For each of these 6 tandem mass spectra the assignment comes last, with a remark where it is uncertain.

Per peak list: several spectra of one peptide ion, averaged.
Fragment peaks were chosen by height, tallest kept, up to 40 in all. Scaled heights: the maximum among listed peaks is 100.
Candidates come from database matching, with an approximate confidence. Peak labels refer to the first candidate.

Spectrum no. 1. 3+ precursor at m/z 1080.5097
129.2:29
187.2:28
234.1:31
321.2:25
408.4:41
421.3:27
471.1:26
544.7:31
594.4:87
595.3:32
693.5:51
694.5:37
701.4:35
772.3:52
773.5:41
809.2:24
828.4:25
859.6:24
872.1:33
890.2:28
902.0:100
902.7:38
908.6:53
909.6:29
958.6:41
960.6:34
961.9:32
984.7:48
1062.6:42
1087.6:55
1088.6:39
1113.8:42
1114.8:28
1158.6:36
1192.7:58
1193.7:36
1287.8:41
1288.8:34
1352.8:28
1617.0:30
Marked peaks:
234.1 → y2 +SK
321.2 → y3 +S
408.4 → y4 +S
594.4 → y6 +GE
693.5 → y7 +V
908.6 → y9 +SQ
1193.7 → y12 +IGN[Deamidated]
701.4 → b6
859.6 → b8 +AS
958.6 → b9 +V
1087.6 → b10 +E
544.7 → b10^2
1158.6 → b11 +A
1287.8 → b12 +E
902.7 → b18^2
1062.6 → y11-H2O
421.3 → b8-H2O^2
471.1 → b9-H2O^2
129.2 → a1 or y1-H2O
595.3 → y6 isotope
909.6 → y9 isotope
1088.6 → b10 isotope
1288.8 → b12 isotope
Candidate: RVTSEQASVEAETSLTGGN[Deamidated]QIGN[Deamidated]SQVGESSSK
Estimated confidence: less likely, 35%
Other candidates: RVTSEQASVEAETSLTGGNQ[Deamidated]IGN[Deamidated]SQVGESSSK [less likely, 25%]; RVTSEQASVEAETSLTGGN[Deamidated]Q[Deamidated]IGNSQVGESSSK [less likely, 15%]; RVTSEQASVEAETSLTGGN[Deamidated]QIGNSQ[Deamidated]VGESSSK [less likely, 10%]
Same sequence; the site is what is uncertain.

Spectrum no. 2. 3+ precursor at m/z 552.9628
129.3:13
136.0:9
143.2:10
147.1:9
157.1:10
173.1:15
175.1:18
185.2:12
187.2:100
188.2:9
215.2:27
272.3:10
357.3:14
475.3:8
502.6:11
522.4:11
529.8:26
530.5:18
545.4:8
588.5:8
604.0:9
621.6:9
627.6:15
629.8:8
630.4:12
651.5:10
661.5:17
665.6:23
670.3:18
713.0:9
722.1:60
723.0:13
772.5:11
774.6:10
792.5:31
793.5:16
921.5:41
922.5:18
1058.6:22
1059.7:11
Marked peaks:
175.1 → y1 +R
661.5 → y6
792.5 → y7 +M
921.5 → y8 +E
1058.6 → y9 +H
529.8 → y9^2
629.8 → y11^2 +SL
665.6 → y12^2 +A
722.1 → y13^2 +L
215.2 → b2 +TI
157.1 → y1-H2O
713.0 → y13-H2O^2
187.2 → a2
793.5 → y7 isotope
922.5 → y8 isotope
1059.7 → y9 isotope
Candidate: TILASLHEMSTNALR
Estimated confidence: almost certain, 99%
Elemental formula: C70H121N21O23S

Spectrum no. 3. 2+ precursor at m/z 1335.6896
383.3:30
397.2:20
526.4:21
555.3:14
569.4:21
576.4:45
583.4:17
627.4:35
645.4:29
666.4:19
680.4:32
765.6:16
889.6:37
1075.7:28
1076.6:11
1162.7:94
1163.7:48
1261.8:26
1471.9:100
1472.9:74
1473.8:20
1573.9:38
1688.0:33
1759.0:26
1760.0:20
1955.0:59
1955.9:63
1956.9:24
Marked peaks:
576.4 → y6
889.6 → y9 +TVL
1075.7 → y11 +AD
1162.7 → y12 +S
1261.8 → y13 +V
1471.9 → y15 +PL
1688.0 → y17 +DT
1759.0 → y18 +A
1955.0 → y20 +PV
645.4 → b6
627.4 → b6-H2O
1076.6 → y11 isotope
1163.7 → y12 isotope
1472.9 → y15 isotope
1760.0 → y18 isotope
1955.9 → y20 isotope
Candidate: TTAELEAPVADTPLVSADTVLDISGGK
Estimated confidence: highly likely, 90%
Elemental formula: C115H192N28O44

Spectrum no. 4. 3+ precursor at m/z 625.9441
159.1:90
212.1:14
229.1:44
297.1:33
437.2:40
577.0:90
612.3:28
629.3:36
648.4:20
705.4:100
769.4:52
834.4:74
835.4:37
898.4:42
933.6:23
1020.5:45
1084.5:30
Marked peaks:
437.2 → y3 +FDR
769.4 → y6 +GM[Oxidation]Q
898.4 → y7 +E
1084.5 → y9 +SV
159.1 → b2 +SA
629.3 → b6
612.3 → b6-NH3
Candidate: SAENNLYSVEGM[Oxidation]QFDR
Estimated confidence: highly likely, 90%
Elemental formula: C78H118N22O30S

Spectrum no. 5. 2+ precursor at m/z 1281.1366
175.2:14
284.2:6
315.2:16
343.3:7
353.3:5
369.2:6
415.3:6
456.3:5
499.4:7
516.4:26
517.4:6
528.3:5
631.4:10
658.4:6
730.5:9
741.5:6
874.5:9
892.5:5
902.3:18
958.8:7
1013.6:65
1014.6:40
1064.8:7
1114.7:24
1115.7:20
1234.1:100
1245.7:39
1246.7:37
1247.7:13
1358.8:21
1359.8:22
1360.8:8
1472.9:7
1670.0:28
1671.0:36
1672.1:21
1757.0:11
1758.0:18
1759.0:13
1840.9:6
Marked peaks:
175.2 → y1 +R
516.4 → y4 +ELV
631.4 → y5 +D
730.5 → y6 +V
1013.6 → y9 +PGE
1114.7 → y10 +T
1245.7 → y11 +M
1358.8 → y12 +I
1670.0 → y15 +PTL
1757.0 → y16 +S
343.3 → b4
658.4 → b7 +AIM
892.5 → b9 +M[Oxidation]S
369.2 → y3-H2O
874.5 → b9-H2O
315.2 → a4
517.4 → y4 isotope
1014.6 → y9 isotope
1115.7 → y10 isotope
1246.7 → y11 isotope
Candidate: VAGDAIMM[Oxidation]SPTLIMTPGEVDELVR
Estimated confidence: about even, 60%
Other candidates: VAGDAIM[Oxidation]MSPTLIMTPGEVDELVR [about even, 40%]
Same sequence; the site is what is uncertain.

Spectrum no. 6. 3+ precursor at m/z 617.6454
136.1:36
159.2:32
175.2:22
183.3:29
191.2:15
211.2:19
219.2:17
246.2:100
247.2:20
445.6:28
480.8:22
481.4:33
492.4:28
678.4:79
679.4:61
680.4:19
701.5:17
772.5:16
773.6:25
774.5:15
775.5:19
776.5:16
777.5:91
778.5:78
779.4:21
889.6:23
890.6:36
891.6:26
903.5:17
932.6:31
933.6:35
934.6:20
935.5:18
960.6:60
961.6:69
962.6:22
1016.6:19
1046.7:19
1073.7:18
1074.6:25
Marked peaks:
175.2 → y1 +R
492.4 → y4 +MDA
678.4 → y5 +W
777.5 → y6 +V
775.5 → b7
1074.6 → b10 +N[Deamidated]AI
246.2 → y2 or b3
481.4 → y8^2 or b9^2
890.6 → y7 or b8
961.6 → y8 or b9
136.1 → imm(Y)
159.2 → imm(W)
Candidate: STGRPLYN[Deamidated]AIVWMDAR
Estimated confidence: almost certain, 99%
Elemental formula: C82H127N23O24S

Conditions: The sample material stems from Zea mays. The experiment used HCD for fragmentation. Fragment m/z values are accurate only to about 0.5.